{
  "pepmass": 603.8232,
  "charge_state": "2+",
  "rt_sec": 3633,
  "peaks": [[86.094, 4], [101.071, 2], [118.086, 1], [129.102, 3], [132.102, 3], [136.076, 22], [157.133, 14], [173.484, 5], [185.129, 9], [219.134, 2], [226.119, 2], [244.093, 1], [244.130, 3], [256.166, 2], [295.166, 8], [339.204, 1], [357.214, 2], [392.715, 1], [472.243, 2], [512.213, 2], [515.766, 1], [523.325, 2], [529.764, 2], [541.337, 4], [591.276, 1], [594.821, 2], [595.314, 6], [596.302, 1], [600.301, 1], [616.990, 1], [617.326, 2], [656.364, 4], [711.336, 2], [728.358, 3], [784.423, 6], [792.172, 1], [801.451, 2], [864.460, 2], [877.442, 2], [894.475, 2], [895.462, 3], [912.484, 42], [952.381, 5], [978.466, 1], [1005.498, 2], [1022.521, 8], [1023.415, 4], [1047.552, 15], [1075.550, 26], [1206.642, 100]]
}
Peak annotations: 101.071 imm Q, 132.102 y1, 136.076 imm Y, 157.133 a2, 185.129 b2, 244.093 internal DQ, 244.130 internal DK, 295.166 y2, 357.214 internal LDK, 392.715 b7(2+), 472.243 internal DKID, 523.325 b5-18, 529.764 b9-17(2+), 541.337 b5, 594.821 precursor-18(2+), 595.314 precursor-17(2+), 656.364 b6, 784.423 b7, 894.475 b8-18, 895.462 b8-17, 912.484 b8, 1005.498 y8-17, 1022.521 y8, 1047.552 a9, 1075.550 b9, 1206.642 precursor
ID: ALDKIDQQYL
Reliability: 0.99
Other possibilities: none found
Modified residues: none | Formula: C54H87N13O18 | Monoisotopic mass: 1205.6292 Da | Mass error: +2.2 ppm | Cleavages seen: 6 of 9 | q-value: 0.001 | From protein: Pre-mRNA-splicing factor 18 (PRPF18, Q99633) | Organism: Homo sapiens | Residues whose order the peaks leave open: A1-L2, D3-I5

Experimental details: This sample is of Homo sapiens origin. A protease was not used on the sample before the peptides were measured. Mass spectrometer used: Orbitrap Fusion.